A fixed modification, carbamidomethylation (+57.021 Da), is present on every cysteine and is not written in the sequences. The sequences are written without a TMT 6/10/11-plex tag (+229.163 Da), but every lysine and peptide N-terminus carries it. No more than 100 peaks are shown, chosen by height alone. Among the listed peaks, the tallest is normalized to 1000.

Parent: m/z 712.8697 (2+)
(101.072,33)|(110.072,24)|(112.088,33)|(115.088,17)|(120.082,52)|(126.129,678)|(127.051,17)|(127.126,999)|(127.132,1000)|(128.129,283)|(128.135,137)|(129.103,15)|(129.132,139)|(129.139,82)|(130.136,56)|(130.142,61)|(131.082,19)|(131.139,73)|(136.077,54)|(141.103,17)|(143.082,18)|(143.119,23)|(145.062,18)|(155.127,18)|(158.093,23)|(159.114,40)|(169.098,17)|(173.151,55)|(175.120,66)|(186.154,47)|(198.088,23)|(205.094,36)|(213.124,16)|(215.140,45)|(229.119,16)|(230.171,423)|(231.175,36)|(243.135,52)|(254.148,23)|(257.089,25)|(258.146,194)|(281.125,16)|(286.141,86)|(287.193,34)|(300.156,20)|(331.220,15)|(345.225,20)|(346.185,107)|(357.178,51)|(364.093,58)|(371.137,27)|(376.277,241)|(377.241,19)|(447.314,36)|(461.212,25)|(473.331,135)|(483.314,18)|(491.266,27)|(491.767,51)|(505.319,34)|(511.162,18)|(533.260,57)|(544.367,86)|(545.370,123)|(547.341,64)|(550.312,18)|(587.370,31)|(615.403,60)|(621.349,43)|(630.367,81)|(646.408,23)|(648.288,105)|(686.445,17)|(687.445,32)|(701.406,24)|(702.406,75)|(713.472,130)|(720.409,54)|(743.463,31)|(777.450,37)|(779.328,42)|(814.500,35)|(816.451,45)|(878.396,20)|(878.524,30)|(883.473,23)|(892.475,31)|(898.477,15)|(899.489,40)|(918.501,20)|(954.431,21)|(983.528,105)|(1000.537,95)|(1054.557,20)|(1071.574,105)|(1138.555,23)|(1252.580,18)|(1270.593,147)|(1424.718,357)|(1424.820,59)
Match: GMDDMVGGGK (confidence 99%)
Mods: only the fixed ones
Molecular formula: C53[13C]8H103N13[15N]2O19S2
Precursor error: +3.0 ppm
Share of listed intensity explained: 55%
Cleavages seen: 6 of 9
Protein: Elongation factor G (fusA, Q0K611)
Position in protein: 641-650
Species: Cupriavidus necator
Precursor neutral mass: 1423.725 Da
Specificity: one end was not made by the enzyme
Peaks accounted for: y1 at 376.28 | y4 at 547.34 | y5 at 646.41 | y6 at 777.45 | y7 at 892.48 | y9 at 1138.56 | b1 at 287.19 | b3 at 533.26 | b4 at 648.29 | b5 at 779.33 | b6 at 878.40 | cleaved tag at 230.17 | tag reporter at 126.13 | tag reporter at 127.13 | tag reporter at 127.13 | tag reporter at 128.13 | tag reporter at 128.14 | tag reporter at 129.13 | tag reporter at 129.14 | tag reporter at 130.14 | tag reporter at 130.14 | tag reporter at 131.14 | cleaved tag isotope at 231.18

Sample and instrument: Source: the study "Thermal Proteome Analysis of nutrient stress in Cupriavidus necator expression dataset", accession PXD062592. Material from Cupriavidus necator H16 was analysed. Sample conditions: strain: H16; material: cells. The proteins underwent trypsin digestion. The instrument was Q Exactive. Multiply charged fragments may be listed at their singly charged m/z, since the data were charge-deconvoluted.